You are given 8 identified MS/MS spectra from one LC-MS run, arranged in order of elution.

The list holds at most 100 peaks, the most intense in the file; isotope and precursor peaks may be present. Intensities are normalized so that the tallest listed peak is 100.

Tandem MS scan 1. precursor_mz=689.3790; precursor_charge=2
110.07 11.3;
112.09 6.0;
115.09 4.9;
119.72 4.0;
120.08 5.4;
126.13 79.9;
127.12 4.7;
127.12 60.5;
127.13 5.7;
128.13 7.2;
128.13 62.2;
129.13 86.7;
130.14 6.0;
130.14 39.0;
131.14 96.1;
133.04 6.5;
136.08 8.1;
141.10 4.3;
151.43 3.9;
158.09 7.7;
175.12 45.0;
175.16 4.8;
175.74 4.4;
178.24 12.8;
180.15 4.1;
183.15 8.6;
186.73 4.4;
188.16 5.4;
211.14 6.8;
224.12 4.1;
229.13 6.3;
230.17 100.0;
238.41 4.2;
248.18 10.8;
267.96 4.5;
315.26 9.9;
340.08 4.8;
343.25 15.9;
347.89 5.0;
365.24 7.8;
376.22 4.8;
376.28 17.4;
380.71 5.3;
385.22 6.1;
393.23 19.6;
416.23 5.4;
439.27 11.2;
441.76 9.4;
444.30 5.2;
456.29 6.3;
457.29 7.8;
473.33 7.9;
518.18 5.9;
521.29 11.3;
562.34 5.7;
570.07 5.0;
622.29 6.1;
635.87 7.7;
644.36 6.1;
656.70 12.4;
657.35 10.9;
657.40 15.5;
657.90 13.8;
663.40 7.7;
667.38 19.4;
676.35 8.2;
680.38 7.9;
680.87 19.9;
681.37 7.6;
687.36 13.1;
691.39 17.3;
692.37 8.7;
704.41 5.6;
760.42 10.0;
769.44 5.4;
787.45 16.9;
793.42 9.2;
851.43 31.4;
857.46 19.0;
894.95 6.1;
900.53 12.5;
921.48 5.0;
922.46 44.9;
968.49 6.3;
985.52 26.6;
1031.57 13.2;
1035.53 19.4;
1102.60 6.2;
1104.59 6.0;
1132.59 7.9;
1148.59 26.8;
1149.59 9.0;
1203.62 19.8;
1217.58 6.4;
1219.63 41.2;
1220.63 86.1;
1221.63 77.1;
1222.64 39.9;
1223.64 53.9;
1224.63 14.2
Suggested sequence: (+229.16)-YQGIC(+57.02)APIAR
Est. probability: 99%
Chemical formula: C58[13C]4H101N16[15N]O16S
Calculated monoisotopic mass: 1376.7437 Da
Observed mass: 1376.743 Da
Fragment matches: 112.09 [Imm-R-NH3]; 126.13 [reporter]; 127.12 [reporter]; 127.12 [reporter]; 127.13 [reporter]; 128.13 [reporter]; 128.13 [reporter]; 129.13 [reporter]; 130.14 [reporter]; 130.14 [reporter]; 131.14 [reporter]; 133.04 [Imm-C(cam)]; 136.08 [Imm-Y]; 158.09 [y1-NH3]; 175.12 [y1]; 229.13 [y2-NH3]; 230.17 [tag ion]; 365.24 [a1]; 393.23 [b1]; 439.27 [y4-NH3]; 456.29 [y4]; 521.29 [b2]; 663.40 [a4]; 687.36 [y6]; 691.39 [b4]; 851.43 [b5]; 857.46 [y8]; 922.46 [b6]; 968.49 [y9-NH3]; 985.52 [y9]; 1132.59 [b8]

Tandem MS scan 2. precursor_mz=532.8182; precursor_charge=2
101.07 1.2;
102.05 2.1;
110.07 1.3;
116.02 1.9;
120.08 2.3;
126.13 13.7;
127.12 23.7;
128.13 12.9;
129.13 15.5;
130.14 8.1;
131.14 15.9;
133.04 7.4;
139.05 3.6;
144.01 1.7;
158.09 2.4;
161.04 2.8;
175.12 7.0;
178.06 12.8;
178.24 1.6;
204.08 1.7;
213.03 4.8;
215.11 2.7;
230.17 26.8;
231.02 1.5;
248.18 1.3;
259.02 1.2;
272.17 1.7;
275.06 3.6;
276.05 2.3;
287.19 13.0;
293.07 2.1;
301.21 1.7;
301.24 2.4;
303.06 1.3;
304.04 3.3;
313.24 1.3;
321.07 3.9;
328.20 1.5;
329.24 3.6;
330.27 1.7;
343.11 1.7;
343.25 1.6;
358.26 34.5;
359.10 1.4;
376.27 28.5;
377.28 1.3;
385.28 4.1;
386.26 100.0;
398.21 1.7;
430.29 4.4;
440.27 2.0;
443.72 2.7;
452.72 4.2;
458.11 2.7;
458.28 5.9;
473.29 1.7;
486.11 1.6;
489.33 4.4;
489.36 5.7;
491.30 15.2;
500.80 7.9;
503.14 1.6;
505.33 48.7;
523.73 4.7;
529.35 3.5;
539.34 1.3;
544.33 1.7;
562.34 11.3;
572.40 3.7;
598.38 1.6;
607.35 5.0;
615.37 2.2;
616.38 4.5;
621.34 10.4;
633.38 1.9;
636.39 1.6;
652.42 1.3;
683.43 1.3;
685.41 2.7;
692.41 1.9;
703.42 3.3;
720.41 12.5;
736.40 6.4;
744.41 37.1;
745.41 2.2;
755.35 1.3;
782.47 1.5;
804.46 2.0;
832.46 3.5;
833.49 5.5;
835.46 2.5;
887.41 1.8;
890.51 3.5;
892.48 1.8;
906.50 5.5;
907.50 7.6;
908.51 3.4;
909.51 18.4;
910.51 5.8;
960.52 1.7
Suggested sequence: (+229.16)-VEYVIGR
Est. probability: 90%
Chemical formula: C46[13C]4H82N11[15N]O13
Calculated monoisotopic mass: 1063.6229 Da
Observed mass: 1063.622 Da
Fragment matches: 102.05 [Imm-E]; 126.13 [reporter]; 127.12 [reporter]; 128.13 [reporter]; 129.13 [reporter]; 130.14 [reporter]; 131.14 [reporter]; 158.09 [y1-NH3]; 175.12 [y1]; 215.11 [y2-NH3]; 230.17 [tag ion]; 301.24 [a1]; 328.20 [y3-NH3]; 329.24 [b1]; 430.29 [a2]; 440.27 [b2-H2O]; 458.28 [b2]; 607.35 [y5]; 621.34 [b3]; 692.41 [a4]; 720.41 [b4]; 736.40 [y6]; 833.49 [b5]; 890.51 [b6]

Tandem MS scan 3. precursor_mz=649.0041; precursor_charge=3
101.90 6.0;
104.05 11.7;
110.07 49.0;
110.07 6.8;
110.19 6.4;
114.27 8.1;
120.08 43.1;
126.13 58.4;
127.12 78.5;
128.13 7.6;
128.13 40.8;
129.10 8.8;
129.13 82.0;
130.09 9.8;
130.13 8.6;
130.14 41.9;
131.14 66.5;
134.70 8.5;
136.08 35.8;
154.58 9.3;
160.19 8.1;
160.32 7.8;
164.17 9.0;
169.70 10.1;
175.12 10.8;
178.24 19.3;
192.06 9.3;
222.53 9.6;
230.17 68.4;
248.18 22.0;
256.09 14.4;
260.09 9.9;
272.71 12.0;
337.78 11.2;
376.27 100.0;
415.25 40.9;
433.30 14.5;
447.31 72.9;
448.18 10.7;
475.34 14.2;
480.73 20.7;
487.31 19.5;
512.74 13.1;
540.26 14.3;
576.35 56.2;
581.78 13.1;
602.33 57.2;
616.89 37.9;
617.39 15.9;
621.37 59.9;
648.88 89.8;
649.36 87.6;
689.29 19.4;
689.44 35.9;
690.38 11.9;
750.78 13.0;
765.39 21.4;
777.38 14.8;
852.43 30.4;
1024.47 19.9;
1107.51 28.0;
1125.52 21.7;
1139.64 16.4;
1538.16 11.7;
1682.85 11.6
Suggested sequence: (+229.16)-SAVDYSDGTMLEAK(+229.16)
Est. probability: 99%
Chemical formula: C78[13C]8H139N17[15N]2O29S
Calculated monoisotopic mass: 1943.9916 Da
Observed mass: 1943.990 Da
Fragment matches: 104.05 [Imm-M]; 126.13 [reporter]; 127.12 [reporter]; 128.13 [reporter]; 128.13 [reporter]; 129.13 [reporter]; 130.13 [reporter]; 130.14 [reporter]; 131.14 [reporter]; 136.08 [Imm-Y]; 230.17 [tag ion]; 260.09 [int. SDG]; 376.27 [y1]; 447.31 [y2]; 487.31 [b3]; 576.35 [y3]; 602.33 [b4]; 689.44 [y4]; 765.39 [b5]; 852.43 [b6]; 1024.47 [b8]; 1107.51 [b9-H2O]; 1125.52 [b9]

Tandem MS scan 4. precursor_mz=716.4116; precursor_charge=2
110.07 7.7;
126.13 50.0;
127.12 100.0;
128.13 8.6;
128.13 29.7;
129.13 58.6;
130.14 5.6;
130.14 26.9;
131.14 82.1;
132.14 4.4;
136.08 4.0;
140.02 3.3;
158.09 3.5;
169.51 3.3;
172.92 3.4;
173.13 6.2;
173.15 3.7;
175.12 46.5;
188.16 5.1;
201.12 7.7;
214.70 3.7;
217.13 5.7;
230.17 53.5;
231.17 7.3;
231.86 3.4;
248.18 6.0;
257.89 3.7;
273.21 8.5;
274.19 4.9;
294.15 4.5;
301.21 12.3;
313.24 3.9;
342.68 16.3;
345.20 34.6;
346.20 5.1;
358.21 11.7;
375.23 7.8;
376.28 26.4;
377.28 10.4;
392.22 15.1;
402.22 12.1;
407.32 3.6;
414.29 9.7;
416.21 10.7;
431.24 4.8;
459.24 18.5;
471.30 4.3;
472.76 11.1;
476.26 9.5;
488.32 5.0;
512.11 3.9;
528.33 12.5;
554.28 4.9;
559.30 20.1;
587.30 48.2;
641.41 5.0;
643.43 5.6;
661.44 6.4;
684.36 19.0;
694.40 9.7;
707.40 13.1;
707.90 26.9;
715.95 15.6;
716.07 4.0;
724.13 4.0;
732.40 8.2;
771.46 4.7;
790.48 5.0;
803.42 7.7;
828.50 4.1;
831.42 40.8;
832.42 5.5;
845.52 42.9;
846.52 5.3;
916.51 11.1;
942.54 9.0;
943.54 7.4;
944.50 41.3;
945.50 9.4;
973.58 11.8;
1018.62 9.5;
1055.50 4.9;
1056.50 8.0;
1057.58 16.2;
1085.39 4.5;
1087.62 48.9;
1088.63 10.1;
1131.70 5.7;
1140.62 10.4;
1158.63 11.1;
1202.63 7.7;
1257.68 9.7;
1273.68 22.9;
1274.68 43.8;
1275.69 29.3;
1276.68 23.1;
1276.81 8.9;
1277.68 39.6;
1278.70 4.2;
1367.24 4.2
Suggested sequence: (+229.16)-DNQPFLITVR
Est. probability: 99%
Chemical formula: C62[13C]4H107N16[15N]O18
Calculated monoisotopic mass: 1430.8085 Da
Observed mass: 1430.809 Da
Fragment matches: 126.13 [reporter]; 127.12 [reporter]; 128.13 [reporter]; 128.13 [reporter]; 129.13 [reporter]; 130.14 [reporter]; 130.14 [reporter]; 131.14 [reporter]; 132.14 [reporter isotope]; 158.09 [y1-NH3]; 173.13 [int. TV-CO]; 175.12 [y1]; 201.12 [int. TV]; 230.17 [tag ion]; 231.17 [tag ion isotope]; 274.19 [y2]; 301.21 [y5^2]; 345.20 [b1]; 346.20 [b1 isotope]; 358.21 [y3-NH3]; 375.23 [y3]; 431.24 [a2]; 459.24 [b2]; 471.30 [int. PFLI]; 488.32 [y4]; 559.30 [a3]; 587.30 [b3]; 707.40 [p-H2O^2]; 707.90 [p-NH3^2]; 803.42 [a5]; 828.50 [y7-NH3]; 831.42 [b5]; 832.42 [b5 isotope]; 845.52 [y7]; 846.52 [y7 isotope]; 916.51 [a6]; 944.50 [b6]; 945.50 [b6 isotope]; 973.58 [y8]; 1057.58 [b7]; 1087.62 [y9]; 1088.63 [y9 isotope]; 1140.62 [b8-H2O]; 1158.63 [b8]

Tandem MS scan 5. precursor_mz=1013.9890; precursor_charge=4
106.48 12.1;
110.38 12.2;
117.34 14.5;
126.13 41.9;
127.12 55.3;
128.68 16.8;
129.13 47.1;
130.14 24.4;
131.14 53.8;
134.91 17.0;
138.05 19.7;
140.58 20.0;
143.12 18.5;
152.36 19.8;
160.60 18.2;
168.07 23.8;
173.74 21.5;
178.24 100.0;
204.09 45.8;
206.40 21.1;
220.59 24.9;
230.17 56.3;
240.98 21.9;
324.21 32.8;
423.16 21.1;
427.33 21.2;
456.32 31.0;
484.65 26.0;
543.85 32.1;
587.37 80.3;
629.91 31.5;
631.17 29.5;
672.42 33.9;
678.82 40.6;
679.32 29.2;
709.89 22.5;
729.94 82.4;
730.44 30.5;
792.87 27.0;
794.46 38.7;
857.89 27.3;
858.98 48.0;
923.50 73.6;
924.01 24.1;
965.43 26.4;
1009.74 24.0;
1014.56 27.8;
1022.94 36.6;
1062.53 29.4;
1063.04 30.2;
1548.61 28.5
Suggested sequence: (+229.16)-GVK(+229.16)PVFSIGDEEEYDTDEIDSSSMSDDDRK(+229.16)
Est. probability: 90%
Chemical formula: C163[13C]12H273N38[15N]3O66S
Calculated monoisotopic mass: 4051.9301 Da
Observed mass: 4051.927 Da
Fragment matches: 126.13 [reporter]; 127.12 [reporter]; 129.13 [reporter]; 130.14 [reporter]; 131.14 [reporter]; 230.17 [tag ion]; 324.21 [y3^2]; 543.85 [b6^2]; 587.37 [b7^2]; 672.42 [b9^2]; 678.82 [y10^2]; 679.32 [y10^2 isotope]; 729.94 [b10^2]; 730.44 [b10^2 isotope]; 792.87 [y12^2]; 794.46 [b11^2]; 858.98 [b12^2]; 923.50 [b13^2]; 965.43 [y15^2]; 1009.74 [p-NH3^4]; 1022.94 [y16^2]

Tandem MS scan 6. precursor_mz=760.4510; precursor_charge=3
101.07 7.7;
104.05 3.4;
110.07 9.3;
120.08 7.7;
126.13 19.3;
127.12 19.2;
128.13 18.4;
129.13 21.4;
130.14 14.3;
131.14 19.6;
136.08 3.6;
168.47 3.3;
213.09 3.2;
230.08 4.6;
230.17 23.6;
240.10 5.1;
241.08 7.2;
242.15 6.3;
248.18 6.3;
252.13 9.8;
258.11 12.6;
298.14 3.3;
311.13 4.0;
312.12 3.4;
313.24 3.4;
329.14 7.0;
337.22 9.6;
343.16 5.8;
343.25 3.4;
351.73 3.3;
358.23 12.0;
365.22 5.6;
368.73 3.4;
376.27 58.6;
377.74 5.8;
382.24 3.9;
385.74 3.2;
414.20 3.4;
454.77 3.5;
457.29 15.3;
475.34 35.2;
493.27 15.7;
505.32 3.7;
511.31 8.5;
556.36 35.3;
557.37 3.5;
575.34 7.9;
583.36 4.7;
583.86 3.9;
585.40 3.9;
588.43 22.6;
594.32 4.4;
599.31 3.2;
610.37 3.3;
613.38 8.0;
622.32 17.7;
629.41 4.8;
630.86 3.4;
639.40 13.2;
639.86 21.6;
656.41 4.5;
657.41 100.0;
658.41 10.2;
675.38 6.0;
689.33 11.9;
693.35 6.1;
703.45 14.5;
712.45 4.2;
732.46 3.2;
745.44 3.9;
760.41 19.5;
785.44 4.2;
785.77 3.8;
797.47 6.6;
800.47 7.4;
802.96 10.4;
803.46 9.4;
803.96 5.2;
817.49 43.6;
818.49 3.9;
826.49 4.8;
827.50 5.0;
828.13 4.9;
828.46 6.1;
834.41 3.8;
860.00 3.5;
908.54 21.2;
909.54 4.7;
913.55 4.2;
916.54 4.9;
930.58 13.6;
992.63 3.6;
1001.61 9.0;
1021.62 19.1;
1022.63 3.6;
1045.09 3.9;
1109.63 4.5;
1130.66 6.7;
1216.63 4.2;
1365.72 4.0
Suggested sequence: (+229.16)-QVVTPPGLQEAINDLVK(+229.16)
Est. probability: 99%
Chemical formula: C97[13C]8H177N23[15N]2O30
Calculated monoisotopic mass: 2278.3302 Da
Observed mass: 2278.331 Da
Fragment matches: 101.07 [Imm-Q]; 126.13 [reporter]; 127.12 [reporter]; 128.13 [reporter]; 129.13 [reporter]; 130.14 [reporter]; 131.14 [reporter]; 230.08 [int. ND]; 230.17 [tag ion]; 240.10 [int. QE-H2O]; 242.15 [int. LQ]; 252.13 [int. PPG]; 258.11 [int. QE]; 311.13 [int. QEA-H2O]; 329.14 [int. QEA]; 343.16 [int. IND]; 358.23 [b1]; 365.22 [int. PPGL]; 376.27 [y1]; 414.20 [int. AIND]; 457.29 [b2]; 475.34 [y2]; 493.27 [int. PPGLQ]; 556.36 [b3]; 557.37 [b3 isotope]; 588.43 [y3]; 622.32 [int. PPGLQE]; 629.41 [a4]; 639.40 [b4-H2O]; 657.41 [b4]; 658.41 [b4 isotope]; 703.45 [y4]; 800.47 [y5-NH3]; 802.96 [y13-H2O^2]; 803.46 [y13-H2O^2 isotope]; 803.96 [y13-H2O^2 2nd isotope]; 817.49 [y5]; 908.54 [b7]; 909.54 [b7 isotope]; 913.55 [y6-NH3]; 930.58 [y6]; 1001.61 [y7]; 1021.62 [b8]; 1022.63 [b8 isotope]; 1130.66 [y8]

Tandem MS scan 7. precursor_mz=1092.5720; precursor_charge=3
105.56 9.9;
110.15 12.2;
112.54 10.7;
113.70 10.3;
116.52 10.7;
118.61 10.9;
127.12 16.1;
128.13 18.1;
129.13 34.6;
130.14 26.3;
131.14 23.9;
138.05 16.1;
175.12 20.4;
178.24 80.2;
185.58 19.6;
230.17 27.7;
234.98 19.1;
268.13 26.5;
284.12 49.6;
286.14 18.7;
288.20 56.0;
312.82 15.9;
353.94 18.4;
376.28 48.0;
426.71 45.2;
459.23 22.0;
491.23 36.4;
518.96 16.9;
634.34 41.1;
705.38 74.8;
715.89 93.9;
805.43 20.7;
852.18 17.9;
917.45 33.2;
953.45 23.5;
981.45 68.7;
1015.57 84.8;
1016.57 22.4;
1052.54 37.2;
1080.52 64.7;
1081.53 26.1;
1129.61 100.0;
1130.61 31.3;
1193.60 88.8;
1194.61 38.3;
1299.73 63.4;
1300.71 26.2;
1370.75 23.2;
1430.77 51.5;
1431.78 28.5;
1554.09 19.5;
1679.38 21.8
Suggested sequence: (+229.16)-AFADAM(+15.99)EVIPSTLAENAGLNPISTVTELR
Est. probability: 90%
Chemical formula: C140[13C]4H236N35[15N]O48S
Calculated monoisotopic mass: 3274.6958 Da
Observed mass: 3274.694 Da
Fragment matches: 127.12 [reporter]; 128.13 [reporter]; 129.13 [reporter]; 130.14 [reporter]; 131.14 [reporter]; 175.12 [y1]; 230.17 [tag ion]; 268.13 [int. PST-H2O]; 286.14 [int. PST]; 288.20 [y2]; 634.34 [b4]; 705.38 [b5]; 805.43 [y7]; 917.45 [b7-CH4SO]; 953.45 [a7]; 981.45 [b7]; 1015.57 [y9]; 1080.52 [b8]; 1081.53 [b8 isotope]; 1129.61 [y10]; 1130.61 [y10 isotope]; 1193.60 [b9]; 1194.61 [b9 isotope]; 1299.73 [y12]; 1370.75 [y13]

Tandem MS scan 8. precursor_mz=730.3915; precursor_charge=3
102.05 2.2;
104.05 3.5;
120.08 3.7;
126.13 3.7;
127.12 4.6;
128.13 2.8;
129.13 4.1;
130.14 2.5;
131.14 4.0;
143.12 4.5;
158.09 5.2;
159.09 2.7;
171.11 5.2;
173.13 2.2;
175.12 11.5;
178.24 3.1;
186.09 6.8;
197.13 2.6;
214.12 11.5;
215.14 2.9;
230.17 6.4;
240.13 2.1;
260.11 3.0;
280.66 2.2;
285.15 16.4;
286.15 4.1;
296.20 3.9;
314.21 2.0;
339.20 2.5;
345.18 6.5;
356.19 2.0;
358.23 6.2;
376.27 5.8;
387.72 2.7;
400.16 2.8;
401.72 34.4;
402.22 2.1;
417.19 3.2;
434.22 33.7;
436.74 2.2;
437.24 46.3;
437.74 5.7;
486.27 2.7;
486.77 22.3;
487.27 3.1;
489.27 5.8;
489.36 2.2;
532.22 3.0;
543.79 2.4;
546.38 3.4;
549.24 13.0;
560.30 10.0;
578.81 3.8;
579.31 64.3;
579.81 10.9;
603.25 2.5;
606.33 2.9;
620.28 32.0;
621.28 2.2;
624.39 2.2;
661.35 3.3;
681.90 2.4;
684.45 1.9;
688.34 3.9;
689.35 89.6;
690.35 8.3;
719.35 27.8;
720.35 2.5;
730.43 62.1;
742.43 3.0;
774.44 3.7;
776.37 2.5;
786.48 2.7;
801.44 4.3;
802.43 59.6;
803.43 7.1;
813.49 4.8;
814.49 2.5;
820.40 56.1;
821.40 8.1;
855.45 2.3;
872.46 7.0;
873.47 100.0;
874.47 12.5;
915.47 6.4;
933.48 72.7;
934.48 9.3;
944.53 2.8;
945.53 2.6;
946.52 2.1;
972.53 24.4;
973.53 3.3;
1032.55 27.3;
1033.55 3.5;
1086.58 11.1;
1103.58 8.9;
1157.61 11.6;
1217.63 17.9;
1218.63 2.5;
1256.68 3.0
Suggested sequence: (+229.16)-QMAEIAVNAVLTVADMQR
Est. probability: 99%
Chemical formula: C90[13C]4H162N25[15N]O29S2
Calculated monoisotopic mass: 2188.1547 Da
Observed mass: 2188.153 Da
Fragment matches: 102.05 [Imm-E]; 104.05 [Imm-M]; 126.13 [reporter]; 127.12 [reporter]; 128.13 [reporter]; 129.13 [reporter]; 130.14 [reporter]; 131.14 [reporter]; 143.12 [int. AV-CO]; 158.09 [y1-NH3]; 171.11 [int. AV]; 175.12 [y1]; 186.09 [int. NA]; 197.13 [int. LT-H2O]; 214.12 [int. VN]; 215.14 [int. LT]; 230.17 [tag ion]; 260.11 [int. MQ]; 285.15 [int. AVN]; 286.15 [y2-NH3]; 296.20 [int. VLT-H2O]; 314.21 [int. VLT]; 356.19 [int. AVNA]; 358.23 [b1]; 417.19 [y3-NH3]; 434.22 [y3]; 489.27 [b2]; 532.22 [y4-NH3]; 549.24 [y4]; 560.30 [b3]; 603.25 [y5-NH3]; 620.28 [y5]; 621.28 [y5 isotope]; 661.35 [a4]; 689.35 [b4]; 690.35 [b4 isotope]; 719.35 [y6]; 720.35 [y6 isotope]; 774.44 [a5]; 802.43 [b5]; 803.43 [b5 isotope]; 820.40 [y7]; 821.40 [y7 isotope]; 855.45 [b6-H2O]; 873.47 [b6]; 874.47 [b6 isotope]; 915.47 [y8-H2O]; 933.48 [y8]; 934.48 [y8 isotope]; 972.53 [b7]; 973.53 [b7 isotope]; 1032.55 [y9]; 1033.55 [y9 isotope]; 1086.58 [b8]; 1103.58 [y10]; 1157.61 [b9]; 1217.63 [y11]; 1218.63 [y11 isotope]; 1256.68 [b10]

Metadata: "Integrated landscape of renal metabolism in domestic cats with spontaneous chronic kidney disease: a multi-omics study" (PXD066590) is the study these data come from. organism=Felis catus. Proteins were proteolysed with trypsin. Instrument for these spectra: Orbitrap Fusion Lumos.